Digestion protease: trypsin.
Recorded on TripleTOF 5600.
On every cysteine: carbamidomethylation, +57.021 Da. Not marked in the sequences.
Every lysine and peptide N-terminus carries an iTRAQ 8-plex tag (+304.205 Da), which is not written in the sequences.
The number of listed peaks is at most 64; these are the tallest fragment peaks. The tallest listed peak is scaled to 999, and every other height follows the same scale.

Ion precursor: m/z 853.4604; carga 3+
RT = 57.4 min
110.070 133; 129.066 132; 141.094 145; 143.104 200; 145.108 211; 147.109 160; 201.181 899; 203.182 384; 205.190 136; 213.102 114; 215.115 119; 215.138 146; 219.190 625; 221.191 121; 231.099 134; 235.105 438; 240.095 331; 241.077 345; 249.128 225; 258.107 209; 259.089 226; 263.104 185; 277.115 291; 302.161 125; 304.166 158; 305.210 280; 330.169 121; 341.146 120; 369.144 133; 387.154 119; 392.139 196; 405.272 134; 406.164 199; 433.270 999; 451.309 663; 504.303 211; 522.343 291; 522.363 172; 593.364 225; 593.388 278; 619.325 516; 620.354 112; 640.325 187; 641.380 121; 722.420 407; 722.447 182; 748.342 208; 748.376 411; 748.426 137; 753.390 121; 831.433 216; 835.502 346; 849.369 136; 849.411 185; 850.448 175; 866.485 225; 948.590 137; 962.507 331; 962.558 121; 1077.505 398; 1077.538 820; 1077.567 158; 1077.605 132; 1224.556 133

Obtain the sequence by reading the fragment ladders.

The uncharged mass of the precursor at m/z 853.4604 (3+) is 2557.359 Da.

From the C-terminus, the y series, with water plus one proton (19.018) as its origin:
y1 451.309: +432.291 = K(+304.21)
y2 522.363: +71.054 = A
y3 593.388: +71.025 = A
y4 722.447: +129.059 = E
Mass difference, last y ion to MH+: 1835.92 = a gap, not read here

b-ion series, N-terminus onward, starting at 1.007 (a proton):
b1 433.270: +432.263 = Q with the terminal +304.21
b2 504.303: +71.033 = A
b3 619.325: +115.022 = D
b4 748.376: +129.051 = E
b5 849.411: +101.035 = T
b6 962.507: +113.096 = L/I
b7 1077.538: +115.031 = D

Between the cleavages of b 1077.538 and y 722.447, by the precursor mass: 759.39 = a gap, not read here

Partial sequence: QADETLD[759.39]EAAK. L is written for L/I.

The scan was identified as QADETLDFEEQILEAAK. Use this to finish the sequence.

759.39 Da is FEEQIL, whose residues add up to 759.380.
Calculated mass 2557.337 Da; observed 2557.359 Da.

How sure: secure, 99%
Peaks accounted for:
y1 451.31
y2 522.36
y3 593.39
y4 722.45
y6 948.59
b1 433.27
b2 504.30
b3 619.33
b4 748.38
b5 849.41
b6 962.51
b7 1077.54
a1 405.27
tag ion 305.21